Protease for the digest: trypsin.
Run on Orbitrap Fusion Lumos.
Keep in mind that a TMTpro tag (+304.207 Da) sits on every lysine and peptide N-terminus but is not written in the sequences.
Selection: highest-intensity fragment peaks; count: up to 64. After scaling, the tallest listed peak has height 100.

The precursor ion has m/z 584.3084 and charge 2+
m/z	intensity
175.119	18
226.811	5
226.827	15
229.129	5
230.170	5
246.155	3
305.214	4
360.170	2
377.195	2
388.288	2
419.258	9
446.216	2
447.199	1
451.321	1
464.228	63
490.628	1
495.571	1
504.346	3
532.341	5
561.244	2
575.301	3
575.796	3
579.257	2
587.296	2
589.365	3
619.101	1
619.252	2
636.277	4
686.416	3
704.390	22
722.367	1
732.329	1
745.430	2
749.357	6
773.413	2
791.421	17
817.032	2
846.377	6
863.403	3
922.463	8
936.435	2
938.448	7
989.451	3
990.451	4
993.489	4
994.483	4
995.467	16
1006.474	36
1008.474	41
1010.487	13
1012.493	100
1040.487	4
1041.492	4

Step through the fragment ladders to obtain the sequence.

Precursor record: m/z 584.3084 | charge 2+ | neutral mass 1166.602 Da.

The y series goes from the C-terminus, and its starting value is water plus a proton (19.018):
y1 175.119: +156.101 = R
y2 246.155: +71.036 = A
y3 377.195: +131.040 = M
y4 464.228: +87.033 = S
y5 579.257: +115.029 = D
y6 636.277: +57.020 = G
y7 749.357: +113.080 = L/I
MH+ exceeds the last y ion by 418.25, corresponding to N with the terminal +304.21

b series (read from the N-terminus; start 1.007, a proton):
b1 419.258: +418.251 = N with the terminal +304.21
b2 532.341: +113.083 = L/I
b3 589.365: +57.024 = G
b4 704.390: +115.025 = D
b5 791.421: +87.031 = S
b6 922.463: +131.042 = M
b7 993.489: +71.026 = A
What is left from the last b ion to MH+ less water: 156.11 = R

The matching sequence is NIGDSMAR, which has a calculated mass of 1166.604 Da. The masses do not tell L from I, so that choice is not read from the ladders.

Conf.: confident, 99%
What each peak is:
175.119 → y1
229.129 → y2-NH3
246.155 → y2
305.214 → whole tag
360.170 → y3-NH3
377.195 → y3
419.258 → b1
446.216 → y4-H2O
447.199 → y4-NH3
464.228 → y4
504.346 → a2
532.341 → b2
561.244 → y5-H2O
575.301 → precursor-H2O^2
575.796 → precursor-NH3^2
579.257 → y5
589.365 → b3
619.252 → y6-NH3
636.277 → y6
704.390 → b4
732.329 → y7-NH3
749.357 → y7
773.413 → b5-H2O
791.421 → b5
922.463 → b6
993.489 → b7